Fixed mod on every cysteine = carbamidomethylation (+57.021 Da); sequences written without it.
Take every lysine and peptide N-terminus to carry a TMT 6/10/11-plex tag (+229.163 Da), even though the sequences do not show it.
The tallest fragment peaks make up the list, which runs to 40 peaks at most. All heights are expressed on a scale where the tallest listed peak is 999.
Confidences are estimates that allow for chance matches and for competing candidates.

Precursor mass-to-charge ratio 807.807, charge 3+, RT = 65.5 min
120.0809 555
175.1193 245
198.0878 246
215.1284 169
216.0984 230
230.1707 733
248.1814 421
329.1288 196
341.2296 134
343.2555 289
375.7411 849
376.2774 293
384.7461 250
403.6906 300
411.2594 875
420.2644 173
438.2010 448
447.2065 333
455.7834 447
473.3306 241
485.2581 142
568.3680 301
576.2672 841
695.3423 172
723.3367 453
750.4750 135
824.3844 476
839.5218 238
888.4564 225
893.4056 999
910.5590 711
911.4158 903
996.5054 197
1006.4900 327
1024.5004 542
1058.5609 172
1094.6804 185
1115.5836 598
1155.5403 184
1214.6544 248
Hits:
1) LPQLSAAIALVGGISQQLQER (prob. 0.99)
Calculated mass: 2420.3954 Da
Explained intensity: 26%
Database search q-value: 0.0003
Protein: Tripartite motif-containing protein 3 (Trim3, O70277)
Species: Rattus norvegicus
Precursor neutral mass: 2420.399 Da
Matched peaks:
120.0809 555 none
175.1193 245 y1
198.0878 246 none
215.1284 169 none
216.0984 230 none
230.1707 733 tag ion
248.1814 421 none
329.1288 196 none
341.2296 134 none
343.2555 289 b1
375.7411 849 none
376.2774 293 none
384.7461 250 none
403.6906 300 none
411.2594 875 none
420.2644 173 none
438.2010 448 none
447.2065 333 none
455.7834 447 none
473.3306 241 none
485.2581 142 none
568.3680 301 b3
576.2672 841 none
695.3423 172 none
723.3367 453 none
750.4750 135 b5-H2O
824.3844 476 none
839.5218 238 b6
888.4564 225 y7
893.4056 999 none
910.5590 711 b7
911.4158 903 none
996.5054 197 none
1006.4900 327 none
1024.5004 542 none
1058.5609 172 y9
1094.6804 185 b9
1115.5836 598 y10
1155.5403 184 none
1214.6544 248 y11

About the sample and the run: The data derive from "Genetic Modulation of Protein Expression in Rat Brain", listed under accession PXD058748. The material is from Rattus norvegicus. The sample: material: whole brain. The protease here was trypsin. Which instrument and fragmentation? Orbitrap Fusion and HCD.